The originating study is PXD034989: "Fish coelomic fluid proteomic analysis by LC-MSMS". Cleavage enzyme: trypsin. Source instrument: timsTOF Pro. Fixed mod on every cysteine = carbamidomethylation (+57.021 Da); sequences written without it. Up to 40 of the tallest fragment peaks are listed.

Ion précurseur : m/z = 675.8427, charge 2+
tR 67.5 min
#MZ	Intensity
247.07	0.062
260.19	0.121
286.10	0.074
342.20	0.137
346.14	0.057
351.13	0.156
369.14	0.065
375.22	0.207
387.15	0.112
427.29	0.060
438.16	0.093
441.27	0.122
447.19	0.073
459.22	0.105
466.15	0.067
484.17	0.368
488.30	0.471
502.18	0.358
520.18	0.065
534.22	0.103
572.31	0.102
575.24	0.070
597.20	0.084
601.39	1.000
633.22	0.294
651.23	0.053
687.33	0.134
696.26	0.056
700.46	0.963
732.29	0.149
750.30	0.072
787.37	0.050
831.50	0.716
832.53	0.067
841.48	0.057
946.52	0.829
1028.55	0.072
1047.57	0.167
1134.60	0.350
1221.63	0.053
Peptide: MSSSEEVLDLLK - 0.90
Mods: none | Theoretical neutral mass: 1349.6748 Da | Precursor error: -2.9 ppm | Backbone bonds with an ion: 4 of 11 | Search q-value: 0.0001 | From protein: Tyrosine--tRNA ligase (A0A8C1K7E9) | Position in protein: 223-234 | Order not shown by the fragments: M1-E6, D9-L10, L11-K12
Peak assignments:
260.19	y2 +LK
488.30	y4 +DL
601.39	y5 +L
700.46	y6 +V
651.23	b6
750.30	b7 +V
1028.55	y9-NH3
633.22	b6-H2O
732.29	b7-H2O
342.20	internal EVL
441.27	internal VLDL